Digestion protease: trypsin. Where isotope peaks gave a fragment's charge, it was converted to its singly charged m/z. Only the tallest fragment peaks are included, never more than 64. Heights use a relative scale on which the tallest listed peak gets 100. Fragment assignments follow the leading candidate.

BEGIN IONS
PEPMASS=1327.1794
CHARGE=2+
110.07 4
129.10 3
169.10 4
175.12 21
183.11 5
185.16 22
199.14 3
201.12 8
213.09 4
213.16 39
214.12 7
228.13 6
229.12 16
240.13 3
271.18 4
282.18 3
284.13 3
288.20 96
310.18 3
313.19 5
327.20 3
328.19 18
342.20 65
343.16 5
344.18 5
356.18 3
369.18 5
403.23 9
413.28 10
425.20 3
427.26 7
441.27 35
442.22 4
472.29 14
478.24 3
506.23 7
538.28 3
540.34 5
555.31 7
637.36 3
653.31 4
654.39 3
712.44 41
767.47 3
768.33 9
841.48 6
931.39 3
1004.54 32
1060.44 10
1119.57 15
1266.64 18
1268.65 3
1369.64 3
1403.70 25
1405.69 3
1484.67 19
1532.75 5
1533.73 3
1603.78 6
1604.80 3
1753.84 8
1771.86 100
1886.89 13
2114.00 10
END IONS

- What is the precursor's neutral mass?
  2652.344 Da, which is the difference m/z − 1.00728 multiplied by 2.

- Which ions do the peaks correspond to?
  110.07 immonium H | 169.10 internal-PA | 175.12 y1+ | 185.16 a2+ | 199.14 internal-VV | 201.12 internal-VE-CO | 213.09 internal-DP | 213.16 b2+ | 214.12 internal-VN | 228.13 internal-NL | 229.12 internal-VE | 240.13 internal-PAA | 271.18 y2-NH3+ | 288.20 y2+ | 310.18 internal-VEV-H2O | 313.19 internal-VVN | 327.20 internal-VNL | 328.19 internal-VEV | 342.20 b3+ | 343.16 internal-NLD | 369.18 internal-PAAE | 403.23 y3+ | 413.28 a4+ | 427.26 internal-VEVV | 441.27 b4+ | 506.23 internal-PAAEH | 540.34 b5+ | 637.36 b6-NH3+ | 712.44 y6+ | 841.48 y7+ | 1004.54 y8+ | 1119.57 y9+ | 1266.64 y10+ | 1403.70 y11+ | 1532.75 y12+ | 1603.78 y13+ | 1753.84 y15-H2O+ | 1771.86 y15+ | 1886.89 y16+ | 2114.00 y18+

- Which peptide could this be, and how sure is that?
  1. IVEVVNLDPAAEHFDYEPLVDIR: near certain